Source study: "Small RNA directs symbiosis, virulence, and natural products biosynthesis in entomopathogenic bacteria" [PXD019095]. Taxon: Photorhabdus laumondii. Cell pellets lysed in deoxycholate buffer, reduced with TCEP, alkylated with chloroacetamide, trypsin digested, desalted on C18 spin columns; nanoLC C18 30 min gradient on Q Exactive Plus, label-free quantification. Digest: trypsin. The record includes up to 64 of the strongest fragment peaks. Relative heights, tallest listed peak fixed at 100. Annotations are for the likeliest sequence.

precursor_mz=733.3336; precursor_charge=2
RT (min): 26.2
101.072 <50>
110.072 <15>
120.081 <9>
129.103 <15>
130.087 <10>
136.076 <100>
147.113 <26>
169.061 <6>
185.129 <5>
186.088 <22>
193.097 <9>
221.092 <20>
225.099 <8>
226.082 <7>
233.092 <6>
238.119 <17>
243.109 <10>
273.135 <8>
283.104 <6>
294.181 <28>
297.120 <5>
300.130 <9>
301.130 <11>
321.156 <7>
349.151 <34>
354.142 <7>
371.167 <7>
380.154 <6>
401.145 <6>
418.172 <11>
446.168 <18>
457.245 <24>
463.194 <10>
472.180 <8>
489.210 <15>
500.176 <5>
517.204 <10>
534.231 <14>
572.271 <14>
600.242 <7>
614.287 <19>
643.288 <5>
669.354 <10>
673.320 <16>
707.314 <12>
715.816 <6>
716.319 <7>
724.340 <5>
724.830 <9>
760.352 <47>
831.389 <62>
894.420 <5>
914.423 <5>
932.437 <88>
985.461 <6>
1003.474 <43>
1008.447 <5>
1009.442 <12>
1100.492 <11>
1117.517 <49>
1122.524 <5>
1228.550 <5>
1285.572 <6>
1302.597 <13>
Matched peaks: 147.113 = y_1, 294.181 = y_2, 457.245 = y_3, 572.271 = y_4, 673.320 = y_5, 760.352 = y_6, 831.389 = y_7, 932.437 = y_8, 1003.474 = y_9, 1117.517 = y_10, 1302.597 = y_12, 221.092 = b_2, 349.151 = b_3, 463.194 = b_4, 534.231 = b_5, 129.103 = y_1-H2O, 130.087 = y_1-NH3, 914.423 = y_8-H2O, 985.461 = y_9-H2O, 1100.492 = y_10-NH3, 1228.550 = y_11-NH3, 614.287 = y_11-H2O 2+, 1285.572 = y_12-NH3, 643.288 = y_12-NH3 2+, 446.168 = b_4-NH3, 517.204 = b_5-NH3, 193.097 = a_2, 321.156 = a_3, 186.088 = GQ internal, 243.109 = QN internal, 300.130 = GQN internal, 371.167 = GQNA internal, 101.072 = Q immonium, 120.081 = F immonium, 136.076 = Y immonium
Candidate: YGQNATASTDYFK (prob. 99%)
Modifications: none | Elemental formula: C65H92N16O23 | Intensity explained: 78% | Backbone bonds with an ion: 12 of 12 | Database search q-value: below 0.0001 | From protein: Ribonuclease (GPY51_09560, A0A6L9JIP5) | Location: 59-71